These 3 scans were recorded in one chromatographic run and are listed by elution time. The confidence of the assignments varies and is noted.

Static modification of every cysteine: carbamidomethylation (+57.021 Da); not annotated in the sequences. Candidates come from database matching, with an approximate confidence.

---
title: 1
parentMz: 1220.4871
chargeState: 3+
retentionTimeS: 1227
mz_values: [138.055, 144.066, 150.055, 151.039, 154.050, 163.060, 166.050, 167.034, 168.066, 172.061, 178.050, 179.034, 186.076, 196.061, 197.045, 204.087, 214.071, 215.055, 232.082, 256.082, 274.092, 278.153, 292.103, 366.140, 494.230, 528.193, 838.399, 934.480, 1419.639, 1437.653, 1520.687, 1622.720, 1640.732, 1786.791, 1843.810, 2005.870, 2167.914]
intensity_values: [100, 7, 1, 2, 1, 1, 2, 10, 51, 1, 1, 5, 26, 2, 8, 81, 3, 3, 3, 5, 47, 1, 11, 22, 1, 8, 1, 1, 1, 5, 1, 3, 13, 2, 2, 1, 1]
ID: EGALN(HexNAc4Hex6Fuc1NeuAc1)DTKDSEMK
Estimated probability: 90%
PTMs: an N-glycan of composition HexNAc4Hex6Fuc1NeuAc1 on N5; Source protein: Clusterin (CLU, Q29482); Location: 81-93
Fragment annotation:
138.055: HexNAc fragment
204.087: HexNAc
168.066: HexNAc-2H2O
274.092: NeuAc-H2O
186.076: HexNAc-H2O
366.140: HexHexNAc
1640.732: Y1
292.103: NeuAc
528.193: Hex2HexNAc
144.066: HexNAc fragment
1437.653: Y0
1786.791: Y1+Fuc
1843.810: Y2
838.399: y_7
278.153: y_2
2167.914: Y4
2005.870: Y3
494.230: y_4

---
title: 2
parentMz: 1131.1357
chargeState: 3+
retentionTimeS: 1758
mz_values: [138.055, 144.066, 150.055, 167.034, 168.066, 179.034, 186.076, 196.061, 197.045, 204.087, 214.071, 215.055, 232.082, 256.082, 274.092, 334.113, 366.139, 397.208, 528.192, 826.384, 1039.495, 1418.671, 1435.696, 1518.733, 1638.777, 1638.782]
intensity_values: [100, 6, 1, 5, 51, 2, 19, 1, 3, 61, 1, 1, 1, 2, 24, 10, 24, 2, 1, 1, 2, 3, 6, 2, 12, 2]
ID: unknown

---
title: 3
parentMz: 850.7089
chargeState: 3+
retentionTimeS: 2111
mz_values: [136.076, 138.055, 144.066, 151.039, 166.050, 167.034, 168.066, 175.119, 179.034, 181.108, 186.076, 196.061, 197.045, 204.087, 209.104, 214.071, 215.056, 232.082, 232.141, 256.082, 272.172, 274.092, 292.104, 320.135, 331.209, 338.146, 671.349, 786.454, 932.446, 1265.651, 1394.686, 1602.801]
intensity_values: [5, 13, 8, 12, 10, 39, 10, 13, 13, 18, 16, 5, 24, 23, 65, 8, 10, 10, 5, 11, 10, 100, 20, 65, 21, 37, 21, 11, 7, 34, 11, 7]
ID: HAEPT(O-HexNAc1Hex1NeuAc2)GPLEPQDVGR
Estimated probability: 90%
PTMs: O-linked sugar of composition HexNAc1Hex1NeuAc2 on T5; Source protein: Cell growth regulator with EF hand domain protein 1 (CGREF1, F6RYJ8); Location: 172-186
Fragment annotation:
274.092: NeuAc-H2O
320.135: b_3-H2O
209.104: b_2
338.146: b_3
1265.651: y_12
204.087: HexNAc
671.349: y_6
331.209: y_3
292.104: NeuAc
181.108: a_2
186.076: HexNAc-H2O
175.119: y_1
138.055: HexNAc fragment
1394.686: y_13
168.066: HexNAc-2H2O
144.066: HexNAc fragment
932.446: b_9
1602.801: Y0
232.141: y_2

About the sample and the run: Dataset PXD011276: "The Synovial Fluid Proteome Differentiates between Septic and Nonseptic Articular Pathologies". The sample under study is from Equus caballus. Sample details: material: synovial fluid; health: healthy; collection: post mortem, abattoir; extract: ProteoMiner low-abundance protein enrichment, on-bead tryptic digest. Enzyme: trypsin. For these measurements the instrument was Q Exactive.